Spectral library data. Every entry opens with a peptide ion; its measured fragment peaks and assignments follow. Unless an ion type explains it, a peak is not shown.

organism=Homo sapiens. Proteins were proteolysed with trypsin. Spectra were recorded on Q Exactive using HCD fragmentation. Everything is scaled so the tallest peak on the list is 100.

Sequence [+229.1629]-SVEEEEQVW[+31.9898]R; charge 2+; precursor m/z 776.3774
158.093; 5 <y1-NH3> | 175.119; 100 <y1> | 230.170; 42 <intact tag> | 241.081; 4 <EE-H2O internal> | 258.109; 4 <EQ internal>
259.092; 7 <EE internal> | 317.202; 20 <b1> | 376.162; 10 <y2-NH3> | 393.190; 6 <y2> | 416.270; 17 <b2>
545.314; 27 <b3> | 620.316; 8 <y4> | 646.358; 8 <a4> | 674.356; 25 <b4> | 803.400; 33 <b5>
904.451; 7 <a6> | 932.442; 24 <b6> | 1007.436; 7 <y7> | 1032.509; 9 <a7> | 1060.499; 44 <b7>
1159.570; 9 <b8> | 1235.566; 8 <y9> | 1377.627; 10 <b9>
How sure: highly likely, 90%

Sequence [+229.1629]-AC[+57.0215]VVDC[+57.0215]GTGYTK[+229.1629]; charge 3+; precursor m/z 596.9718
133.043; 12 <Imm-C(cam)> | 136.076; 38 <Imm-Y> | 159.076; 7 <GT internal> | 215.103; 5 <VD internal> | 230.170; 61 <intact tag>
276.065; 6 <DC[+57.0215] internal> | 301.207; 11 <b1> | 376.276; 63 <y1> | 433.241; 9 <a2> | 461.238; 72 <b2>
477.323; 97 <y2> | 532.311; 33 <a3> | 560.307; 100 <b3> | 631.379; 9 <a4> | 640.387; 31 <y3>
659.375; 48 <b4> | 679.396; 6 <y4-H2O> | 697.408; 44 <y4> | 774.402; 63 <b5> | 798.449; 6 <y5>
837.464; 7 <y6-H2O> | 855.477; 6 <y6> | 906.437; 8 <a6> | 934.427; 8 <b6> | 991.454; 7 <b7>
1149.528; 5 <b9>
How sure: almost certain, 99%

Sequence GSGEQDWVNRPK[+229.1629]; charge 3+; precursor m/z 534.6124
145.061; 12 <b2> | 159.076; 16 <GE-CO internal> | 159.092; 18 <Imm-W> | 184.072; 20 <b3-H2O> | 187.071; 23 <GE internal>
230.170; 48 <intact tag> | 244.093; 7 <QD internal> | 274.118; 4 <DW-CO internal> | 302.114; 4 <DW internal> | 306.704; 3 <y3-NH3^2>
313.114; 6 <b4-H2O> | 315.219; 8 <y3^2> | 363.726; 3 <y4-NH3^2> | 372.239; 32 <y4^2> | 376.276; 23 <y1>
421.774; 47 <y5^2> | 473.328; 70 <y2> | 506.302; 7 <y6-NH3^2> | 514.814; 100 <y6^2> | 563.813; 4 <y7-NH3^2>
572.327; 68 <y7^2> | 612.404; 3 <y3-NH3> | 627.350; 7 <y8-H2O^2> | 627.843; 40 <y8-NH3^2> | 636.355; 45 <y8^2>
691.872; 7 <y9-H2O^2> | 700.878; 11 <y9^2> | 726.446; 10 <y4-NH3> | 729.388; 16 <y10^2> | 743.471; 3 <y4>
825.512; 7 <y5-NH3>
How sure: almost certain, 99%

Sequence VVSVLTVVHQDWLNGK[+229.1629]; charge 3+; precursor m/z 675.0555
159.092; 17 <Imm-W> | 159.113; 28 <VS-CO internal> | 171.149; 100 <a2> | 173.128; 9 <TV-CO internal> | 187.108; 31 <VS internal>
197.129; 11 <LT-H2O internal> | 199.144; 43 <b2> | 201.123; 13 <TV internal> | 215.139; 13 <LT internal> | 230.170; 86 <intact tag>
237.134; 16 <VH internal> | 266.125; 16 <HQ internal> | 268.165; 52 <b3-H2O> | 286.176; 22 <b3> | 300.192; 14 <SVL internal>
367.234; 9 <b4-H2O> | 376.276; 56 <y1> | 381.152; 18 <HQD internal> | 401.239; 9 <SVLT internal> | 433.297; 60 <y2>
480.220; 8 <VHQD internal> | 530.313; 11 <y3-NH3> | 547.340; 84 <y3> | 613.827; 15 <y8^2> | 660.424; 36 <y4>
846.503; 43 <y5> | 961.531; 37 <y6> | 1072.562; 15 <y7-NH3> | 1089.587; 25 <y7> | 1226.649; 25 <y8>
1325.708; 7 <y9>
How sure: almost certain, 99%

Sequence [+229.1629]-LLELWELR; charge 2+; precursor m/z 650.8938
158.092; 18 <y1-NH3> | 159.091; 40 <Imm-W> | 175.119; 59 <y1> | 215.139; 4 <LE-CO internal> | 230.170; 100 <intact tag>
243.133; 17 <LE internal> | 271.176; 20 <y2-NH3> | 288.202; 89 <y2> | 300.170; 3 <LW internal> | 315.259; 25 <a1>
316.129; 12 <WE internal> | 343.254; 44 <b1> | 356.217; 7 <LEL internal> | 428.342; 8 <a2> | 429.212; 8 <ELW internal>
456.337; 30 <b2> | 557.386; 7 <a3> | 585.380; 85 <b3> | 586.298; 3 <y4-NH3> | 603.326; 4 <y4>
670.467; 4 <a4> | 698.464; 74 <b4> | 716.409; 25 <y5> | 845.448; 11 <y6> | 856.546; 10 <a5>
884.539; 23 <b5> | 958.533; 26 <y7> | 985.592; 7 <a6> | 1013.588; 24 <b6>
How sure: almost certain, 99%

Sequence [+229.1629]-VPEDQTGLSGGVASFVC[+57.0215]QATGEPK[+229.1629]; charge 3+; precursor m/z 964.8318
120.081; 8 <Imm-F> | 133.043; 3 <Imm-C(cam)> | 202.082; 2 <SGG internal> | 207.113; 3 <SF-CO internal> | 230.170; 26 <intact tag>
235.107; 2 <SF internal> | 260.106; 2 <VC[+57.0215] internal> | 283.140; 2 <QAT-H2O internal> | 289.096; 8 <C[+57.0215]Q internal> | 301.151; 2 <QAT internal>
301.244; 8 <a1> | 329.239; 18 <b1> | 360.134; 6 <C[+57.0215]QA internal> | 376.275; 11 <y1> | 388.164; 2 <VC[+57.0215]Q internal>
473.328; 100 <y2> | 555.335; 4 <b3> | 584.359; 5 <y3-H2O> | 602.371; 5 <y3> | 659.393; 20 <y4>
670.361; 15 <b4> | 760.440; 17 <y5> | 798.419; 9 <b5> | 813.467; 2 <y6-H2O> | 831.477; 11 <y6>
881.455; 2 <b6-H2O> | 899.465; 6 <b6> | 942.508; 2 <y7-NH3> | 956.488; 15 <b7> | 1041.580; 4 <a8>
1069.572; 14 <b8> | 1101.558; 2 <y8-H2O> | 1119.566; 7 <y8> | 1156.604; 6 <b9> | 1213.630; 2 <b10>
1218.642; 3 <y9> | 1270.647; 11 <b11> | 1341.722; 2 <a12> | 1369.718; 7 <b12> | 1440.757; 3 <b13>
1441.751; 3 <b13 isotope> | 1509.770; 4 <b14-H2O> | 1527.784; 2 <b14> | 1773.931; 2 <b16>
How sure: almost certain, 99%